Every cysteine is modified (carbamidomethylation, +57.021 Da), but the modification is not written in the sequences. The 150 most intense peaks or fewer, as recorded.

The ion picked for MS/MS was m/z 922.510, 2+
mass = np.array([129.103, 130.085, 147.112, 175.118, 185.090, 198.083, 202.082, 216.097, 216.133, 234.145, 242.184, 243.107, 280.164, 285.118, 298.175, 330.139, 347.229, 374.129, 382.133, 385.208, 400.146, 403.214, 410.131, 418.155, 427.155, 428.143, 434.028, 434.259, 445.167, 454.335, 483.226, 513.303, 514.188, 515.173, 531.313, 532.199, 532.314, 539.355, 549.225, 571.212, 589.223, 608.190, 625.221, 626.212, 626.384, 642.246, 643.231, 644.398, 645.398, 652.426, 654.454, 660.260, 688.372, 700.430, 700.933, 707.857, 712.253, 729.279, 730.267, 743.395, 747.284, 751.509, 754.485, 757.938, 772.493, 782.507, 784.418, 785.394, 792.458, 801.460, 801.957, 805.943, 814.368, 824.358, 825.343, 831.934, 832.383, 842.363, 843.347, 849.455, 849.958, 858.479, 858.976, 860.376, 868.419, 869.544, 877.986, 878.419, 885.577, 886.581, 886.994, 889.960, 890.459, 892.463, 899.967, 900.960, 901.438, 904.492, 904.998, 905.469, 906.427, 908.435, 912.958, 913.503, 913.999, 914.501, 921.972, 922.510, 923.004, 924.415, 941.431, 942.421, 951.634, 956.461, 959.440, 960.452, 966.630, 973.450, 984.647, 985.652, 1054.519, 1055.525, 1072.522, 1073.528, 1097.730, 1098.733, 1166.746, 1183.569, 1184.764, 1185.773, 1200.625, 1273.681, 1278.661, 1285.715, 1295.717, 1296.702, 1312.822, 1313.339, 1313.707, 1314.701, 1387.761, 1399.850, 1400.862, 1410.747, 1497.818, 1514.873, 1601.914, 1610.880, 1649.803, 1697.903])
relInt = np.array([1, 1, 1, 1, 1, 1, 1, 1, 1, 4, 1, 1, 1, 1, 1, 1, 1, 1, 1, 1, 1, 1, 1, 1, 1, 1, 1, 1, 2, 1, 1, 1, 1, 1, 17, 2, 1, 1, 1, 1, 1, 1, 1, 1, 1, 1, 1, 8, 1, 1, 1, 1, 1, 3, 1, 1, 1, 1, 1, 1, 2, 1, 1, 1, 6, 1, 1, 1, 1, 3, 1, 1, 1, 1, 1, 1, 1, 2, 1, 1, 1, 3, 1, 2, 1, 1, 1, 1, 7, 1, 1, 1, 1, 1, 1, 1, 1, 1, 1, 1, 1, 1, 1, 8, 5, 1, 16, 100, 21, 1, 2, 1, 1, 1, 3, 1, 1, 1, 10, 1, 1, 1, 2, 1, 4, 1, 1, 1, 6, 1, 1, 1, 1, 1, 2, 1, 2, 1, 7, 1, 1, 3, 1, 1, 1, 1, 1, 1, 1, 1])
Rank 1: AGNSDSQSIVLKLPSLSK
Confidence in the match: 99%
Calculated mass: 1843.0051 Da
Share of listed intensity explained: 86%
Backbone bonds with an ion: 17 of 17
Precursor neutral mass: 1843.005 Da
Order not fixed by the main ion series: none
Marked peaks: 922.510 prec++ | 923.004 prec++ isotope | 531.313 y_5 | 984.647 y_9 | 913.503 prec-H2O++ | 644.398 y_6 | 885.577 y_8 | 1313.707 b_13 | 772.493 y_7 | 1184.764 y_11 | 913.999 prec-H2O++ isotope | 234.145 y_2 | 1097.730 y_10 | 700.430 y_13++ | 959.440 b_10 | 1399.850 y_13 | 858.479 y_16++ | 801.460 y_15++ | 1312.822 y_12 | 842.363 b_9-H2O | 445.167 b_5 | 1072.522 b_11 | 860.376 b_9 | 747.284 b_8 | 941.431 b_10-H2O | 532.199 b_6 | 129.103 y_1-H2O | 757.938 y_14++ | 513.303 y_5-H2O | 660.260 b_7 | 347.229 y_3 | 886.994 y_17++ | 330.139 b_4 | 147.112 y_1 | 942.421 b_10-NH3 | 1514.873 y_14 | 434.259 y_4 | 1200.625 b_12 | 427.155 b_5-H2O | 643.231 b_7-NH3 | 1314.701 b_13 isotope | 843.347 b_9-NH3 | 729.279 b_8-H2O | 914.501 prec-H2O++ 2nd isotope | 243.107 b_3 | 985.652 y_9 isotope | 1610.880 b_16 | 730.267 b_8-NH3 | 849.455 b_17++ | 1054.519 b_11-H2O | 626.384 y_6-H2O | 642.246 b_7-H2O | 1055.525 b_11-H2O isotope | 515.173 b_6-NH3 | 385.208 int PSLS | 832.383 a_9 | 532.314 y_5 isotope | 1185.773 y_11 isotope | 298.175 int LPS | 374.129 int GNSD | 1697.903 b_17 | 645.398 y_6 isotope | 514.188 b_6-H2O | 216.133 y_2-H2O | 886.581 y_8 isotope | 428.143 b_5-NH3 | 700.933 y_13++ isotope | 1400.862 y_13 isotope | 966.630 y_9-H2O | 280.164 int LPS-H2O | 418.155 int SDSQ | 1166.746 y_11-H2O | 130.085 y_1-NH3 | 801.957 y_15++ isotope | 1285.715 a_13 | 858.976 y_16++ isotope | 185.090 int PS | 792.458 y_15-H2O++ | 1410.747 b_14 | 216.097 int SQ | 1601.914 y_15 | 242.184 int LK | 202.082 int NS | 805.943 b_16++ | 849.958 b_17++ isotope | 754.485 y_7-H2O | 1073.528 b_11 isotope | 1098.733 y_10 isotope | 877.986 y_17-H2O++ | 454.335 int IVLK

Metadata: Frag. method: HCD. Source: synthetic peptides.